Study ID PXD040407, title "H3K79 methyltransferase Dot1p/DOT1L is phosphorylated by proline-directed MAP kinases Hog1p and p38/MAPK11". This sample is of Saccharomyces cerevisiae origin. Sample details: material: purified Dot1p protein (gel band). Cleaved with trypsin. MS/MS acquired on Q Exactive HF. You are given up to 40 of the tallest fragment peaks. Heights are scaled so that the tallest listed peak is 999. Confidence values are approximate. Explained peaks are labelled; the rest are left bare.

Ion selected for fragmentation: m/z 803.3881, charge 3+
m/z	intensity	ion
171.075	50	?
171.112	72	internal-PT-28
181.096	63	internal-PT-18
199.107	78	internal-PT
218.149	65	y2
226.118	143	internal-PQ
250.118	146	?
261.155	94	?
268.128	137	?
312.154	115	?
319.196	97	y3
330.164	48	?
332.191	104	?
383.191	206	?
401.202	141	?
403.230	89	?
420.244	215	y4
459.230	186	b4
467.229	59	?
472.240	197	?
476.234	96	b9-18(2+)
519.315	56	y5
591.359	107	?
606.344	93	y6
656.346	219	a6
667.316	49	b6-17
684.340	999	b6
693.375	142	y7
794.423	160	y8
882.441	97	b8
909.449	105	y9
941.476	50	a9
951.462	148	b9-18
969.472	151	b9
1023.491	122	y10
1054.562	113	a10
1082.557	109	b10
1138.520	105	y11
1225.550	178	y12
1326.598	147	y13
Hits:
* RTNSPQPTSLTSDNDTSSVTTAK (confident, 99%)
Error: -1.6 ppm; Intensity explained: 73%; Bond coverage: 16 of 22; From protein: Histone-lysine N-methyltransferase, H3 lysine-79 specific (DOT1, Q04089); Order not shown by the fragments: R1-S4, P5-Q6, P7-T8, A22-K23